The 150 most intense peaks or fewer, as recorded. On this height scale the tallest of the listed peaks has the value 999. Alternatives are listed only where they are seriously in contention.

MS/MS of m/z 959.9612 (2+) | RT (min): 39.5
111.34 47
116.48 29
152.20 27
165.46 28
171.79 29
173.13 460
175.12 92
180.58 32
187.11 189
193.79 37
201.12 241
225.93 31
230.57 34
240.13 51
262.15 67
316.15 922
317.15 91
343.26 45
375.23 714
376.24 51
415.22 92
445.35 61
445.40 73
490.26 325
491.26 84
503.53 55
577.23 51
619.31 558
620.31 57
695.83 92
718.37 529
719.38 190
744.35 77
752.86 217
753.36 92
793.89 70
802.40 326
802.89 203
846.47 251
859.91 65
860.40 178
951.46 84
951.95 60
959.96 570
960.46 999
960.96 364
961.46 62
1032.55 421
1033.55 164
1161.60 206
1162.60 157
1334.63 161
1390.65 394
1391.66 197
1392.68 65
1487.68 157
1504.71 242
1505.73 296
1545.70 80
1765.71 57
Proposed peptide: SLDVNGGDEWKVEDLSR, very strong
Mass error: +0.5 ppm | Bond coverage: 13 of 16 | Protein match: F-box only protein 44 (FBXO44, Q9H4M3) | Location: 95-111 | Species: Homo sapiens
Peak labels: y1 at 175.12 | y2 at 262.15 | y3 at 375.23 | y4 at 490.26 | y5 at 619.31 | y6 at 718.37 | y7 at 846.47 | y8 at 1032.55 | y9 at 1161.60 | y12 at 1390.65 | y12++ at 695.83 | y13 at 1504.71 | y13++ at 752.86 | y14++ at 802.40 | y15++ at 859.91 | b2 at 201.12 | b3 at 316.15 | b4 at 415.22 | y13-NH3 at 1487.68 | y13-NH3++ at 744.35 | y14-NH3++ at 793.89 | a2 at 173.13 | precursor-NH3++ at 951.46 | precursor++ at 959.96 | b3 13C at 317.15 | y3 13C at 376.24 | y4 13C at 491.26 | y5 13C at 620.31 | y6 13C at 719.38 | y13++ 13C at 753.36 | y14++ 13C at 802.89 | precursor-NH3++ 13C at 951.95 | precursor++ 13C at 960.46 | precursor++ 13C2 at 960.96 | precursor++ 13C3 at 961.46 | y8 13C at 1033.55 | y9 13C at 1162.60 | y12 13C at 1391.66 | y13 13C at 1505.73

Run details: The sample material stems from Homo sapiens. Ion dissociation was performed by HCD.